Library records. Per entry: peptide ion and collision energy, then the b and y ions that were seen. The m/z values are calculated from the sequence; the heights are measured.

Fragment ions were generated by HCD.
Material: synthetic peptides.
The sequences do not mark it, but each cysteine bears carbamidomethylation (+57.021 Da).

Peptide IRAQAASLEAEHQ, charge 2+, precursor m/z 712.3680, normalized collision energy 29
[147.076,15] "y1"
[270.192,4] "b2"
[284.135,61] "y2"
[341.230,2] "b3"
[349.701,1] "b7++"
[406.243,1] "b8++"
[413.178,9] "y3"
[469.288,3] "b4"
[470.764,8] "b9++"
[484.215,13] "y4"
[506.283,6] "b10++"
[540.325,3] "b5"
[570.804,2] "b11++"
[611.362,8] "b6"
[613.258,4] "y5"
[639.333,72] "b12++"
[655.826,2] "y12++"
[698.394,6] "b7"
[726.342,2] "y6"
[811.478,9] "b8"
[813.374,4] "y7"
[884.411,3] "y8"
[940.521,23] "b9"
[955.448,3] "y9"
[1011.558,17] "b10"
[1083.506,1] "y10"
[1140.601,100] "b11"
[1154.544,5] "y11"
[1277.660,7] "b12"

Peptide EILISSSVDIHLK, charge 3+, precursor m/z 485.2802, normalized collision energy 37
[147.113,24] "y1"
[243.134,54] "b2"
[260.197,35] "y2"
[313.187,5] "y5++"
[356.218,23] "b3"
[362.721,10] "y6++"
[397.256,89] "y3"
[406.237,8] "y7++"
[449.753,6] "y8++"
[493.269,5] "y9++"
[510.340,58] "y4"
[625.367,100] "y5"
[724.435,47] "y6"
[811.467,67] "y7"
[898.499,26] "y8"
[985.531,67] "y9"

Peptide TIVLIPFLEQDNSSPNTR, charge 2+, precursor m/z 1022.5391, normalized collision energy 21
[215.139,2] "b2"
[314.207,10] "b3"
[427.292,35] "b4"
[487.262,8] "y4"
[540.376,25] "b5"
[574.294,4] "y5"
[752.855,24] "y13++"
[809.397,5] "y14++"
[865.939,3] "y15++"
[890.396,2] "y8"
[915.473,3] "y16++"
[1147.497,4] "y10"
[1260.582,3] "y11"
[1504.703,100] "y13"
[1617.787,6] "y14"

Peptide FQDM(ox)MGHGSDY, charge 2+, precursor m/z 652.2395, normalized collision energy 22
[182.081,16] "y1"
[276.134,49] "b2"
[297.108,9] "y2"
[384.140,3] "y3"
[391.161,10] "b3"
[504.189,3] "b9++"
[538.197,5] "b4"
[561.703,39] "b10++"
[578.221,5] "y5"
[578.705,14] "y10++"
[635.242,25] "y6"
[766.282,9] "y7"
[863.317,7] "b7"
[913.318,14] "y8"
[1007.371,6] "b9"
[1028.345,100] "y9"
[1122.398,10] "b10"
[1156.403,6] "y10"

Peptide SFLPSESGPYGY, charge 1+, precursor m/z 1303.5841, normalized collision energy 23
[235.108,1] "b2"
[348.192,1] "b3"
[402.166,1] "y3"
[445.245,1] "b4"
[499.219,10] "y4"
[532.277,1] "b5"
[556.240,14] "y5"
[643.272,18] "y6"
[661.319,4] "b6"
[748.351,7] "b7"
[772.315,5] "y7"
[805.373,11] "b8"
[859.347,1] "y8"
[902.425,1] "b9"
[956.400,100] "y9"
[1065.489,13] "b10"
[1069.484,17] "y10"
[1122.510,13] "b11"
[1216.552,1] "y11"